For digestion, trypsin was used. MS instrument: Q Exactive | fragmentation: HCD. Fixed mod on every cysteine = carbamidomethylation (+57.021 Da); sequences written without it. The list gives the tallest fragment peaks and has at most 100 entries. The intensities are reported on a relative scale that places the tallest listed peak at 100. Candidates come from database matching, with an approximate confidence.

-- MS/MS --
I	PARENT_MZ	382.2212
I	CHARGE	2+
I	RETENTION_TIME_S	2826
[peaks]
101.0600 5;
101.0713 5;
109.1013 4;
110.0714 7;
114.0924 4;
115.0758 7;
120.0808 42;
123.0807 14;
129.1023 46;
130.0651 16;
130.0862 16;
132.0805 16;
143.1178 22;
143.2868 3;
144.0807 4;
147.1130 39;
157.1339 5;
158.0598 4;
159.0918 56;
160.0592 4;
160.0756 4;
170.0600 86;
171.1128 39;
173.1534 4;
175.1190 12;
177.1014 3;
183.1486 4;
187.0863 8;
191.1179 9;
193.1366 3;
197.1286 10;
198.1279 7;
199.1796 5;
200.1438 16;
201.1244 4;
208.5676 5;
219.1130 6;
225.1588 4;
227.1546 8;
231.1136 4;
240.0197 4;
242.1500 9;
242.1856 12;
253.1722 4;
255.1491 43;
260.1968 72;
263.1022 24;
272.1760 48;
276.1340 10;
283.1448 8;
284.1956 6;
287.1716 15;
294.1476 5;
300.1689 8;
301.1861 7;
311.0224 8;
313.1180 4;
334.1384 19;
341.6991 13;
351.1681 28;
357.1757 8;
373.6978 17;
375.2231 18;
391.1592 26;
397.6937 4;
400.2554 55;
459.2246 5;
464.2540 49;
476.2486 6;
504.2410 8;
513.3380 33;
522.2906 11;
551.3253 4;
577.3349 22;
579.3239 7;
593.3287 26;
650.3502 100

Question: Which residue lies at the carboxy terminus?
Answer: Lysine, symbol K.

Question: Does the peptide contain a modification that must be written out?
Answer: None.

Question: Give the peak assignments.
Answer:
ion	m/z
y1	147.1130
y2	260.1968
y3	375.2231
y4	522.2906
y5	593.3287
y6	650.3502
b2	171.1128
b3	242.1500
b5	504.2410
y1-H2O	129.1023
y1-NH3	130.0862
y2-H2O	242.1856
a2	143.1178
a5	476.2486
internal GAF	276.1340
internal AFD	334.1384
internal GAFD	391.1592
immonium F	120.0808

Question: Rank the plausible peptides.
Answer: LGAFDLK
Estimated confidence: near certain, 98%

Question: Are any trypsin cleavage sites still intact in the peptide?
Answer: No, none.

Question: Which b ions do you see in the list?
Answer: b2, b3 and b5.